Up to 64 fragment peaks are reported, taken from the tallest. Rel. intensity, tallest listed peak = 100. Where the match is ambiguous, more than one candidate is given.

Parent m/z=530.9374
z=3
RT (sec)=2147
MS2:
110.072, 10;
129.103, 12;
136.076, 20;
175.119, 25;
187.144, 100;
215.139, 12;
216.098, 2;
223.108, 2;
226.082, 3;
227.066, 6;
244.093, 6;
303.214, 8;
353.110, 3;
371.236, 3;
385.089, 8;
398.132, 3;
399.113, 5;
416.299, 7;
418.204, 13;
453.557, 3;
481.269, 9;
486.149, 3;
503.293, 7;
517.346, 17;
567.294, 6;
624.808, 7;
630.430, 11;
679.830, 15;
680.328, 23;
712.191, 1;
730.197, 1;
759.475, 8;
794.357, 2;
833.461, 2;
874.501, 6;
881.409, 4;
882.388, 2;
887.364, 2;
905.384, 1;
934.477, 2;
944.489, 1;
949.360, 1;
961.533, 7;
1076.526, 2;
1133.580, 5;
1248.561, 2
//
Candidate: TIQDGDSDELTIKR (prob. 99%)
PTMs: none; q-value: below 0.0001; Protein match: Lysine-specific demethylase 3A (Kdm3a, Q6PCM1); Location: 1151-1164; Residues the ladder does not order: T1-I2, G5-D6
Assigned peaks: 175.119 [y1] | 187.144 [a2] | 215.139 [b2] | 216.098 [internal-QD-CO] | 244.093 [internal-QD] | 303.214 [y2] | 371.236 [y6-H2O++] | 416.299 [y3] | 481.269 [y8++] | 517.346 [y4] | 567.294 [y10++] | 624.808 [y11++] | 630.430 [y5] | 679.830 [y12-H2O++] | 680.328 [y12-NH3++] | 759.475 [y6] | 874.501 [y7] | 961.533 [y8] | 1133.580 [y10]

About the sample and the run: Species: Mus musculus. Recorded for this sample: material: nuclear extract; extract: GFP-trap immunoprecipitate. Protease used: trypsin. Acquisition: HCD on Q Exactive HF-X.